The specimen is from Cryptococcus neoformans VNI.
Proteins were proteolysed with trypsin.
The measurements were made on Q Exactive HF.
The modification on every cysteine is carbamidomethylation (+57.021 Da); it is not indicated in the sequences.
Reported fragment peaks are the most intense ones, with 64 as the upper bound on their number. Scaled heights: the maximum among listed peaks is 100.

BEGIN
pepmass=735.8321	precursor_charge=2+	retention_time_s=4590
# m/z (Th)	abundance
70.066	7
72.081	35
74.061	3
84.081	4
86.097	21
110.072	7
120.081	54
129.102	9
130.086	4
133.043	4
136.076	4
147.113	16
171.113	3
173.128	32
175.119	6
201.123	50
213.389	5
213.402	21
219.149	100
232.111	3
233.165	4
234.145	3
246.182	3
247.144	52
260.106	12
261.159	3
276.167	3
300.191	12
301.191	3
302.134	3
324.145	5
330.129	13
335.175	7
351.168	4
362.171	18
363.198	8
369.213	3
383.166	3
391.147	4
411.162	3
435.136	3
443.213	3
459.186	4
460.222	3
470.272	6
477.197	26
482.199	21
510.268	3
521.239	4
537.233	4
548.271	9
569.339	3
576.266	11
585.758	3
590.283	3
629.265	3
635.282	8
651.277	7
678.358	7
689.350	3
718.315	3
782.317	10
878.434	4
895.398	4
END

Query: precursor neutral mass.
1469.650 Da. Working: subtract the proton mass 1.00728 from the m/z, then multiply by 2.

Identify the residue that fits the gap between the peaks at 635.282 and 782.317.
Spacing 147.035 -> methionine (M) with oxidation, residue mass 147.035.

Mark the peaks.
147.113 y_1 +K, 335.175 y_3 +GM, 521.239 y_5 +GE, 635.282 y_6 +N, 782.317 y_7 +M(+15.99), 895.398 y_8 +L, 247.144 b_2 +FV, 362.171 b_3 +D, 477.197 b_4 +D, 576.266 b_5 +V, 689.350 b_6 +L, 129.102 y_1-H2O, 130.086 y_1-NH3, 718.315 y_7-CH4SO, 459.186 b_4-H2O, 219.149 a_2, 548.271 a_5, 330.129 internal-VDD, 443.213 internal-DDVL, 72.081 Imm-V, 84.081 Imm-K-NH3, 86.097 Imm-L/I, 120.081 Imm-F

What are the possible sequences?
FVDDVLM(+15.99)NGEGMK
Estimated probability: 0.85
Alternative assignments: FVDDVLMNGEGM(+15.99)K [0.15]

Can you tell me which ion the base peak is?
m/z 219.149 is identified as a_2, representing the first 2 residues (FV), charge 1+, minus CO.

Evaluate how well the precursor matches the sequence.
Compared with the calculated m/z (735.8338), the error amounts to -2.3 ppm.

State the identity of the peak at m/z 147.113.
At m/z 147.113: y_1, corresponding to the last residue (K), charge 1+.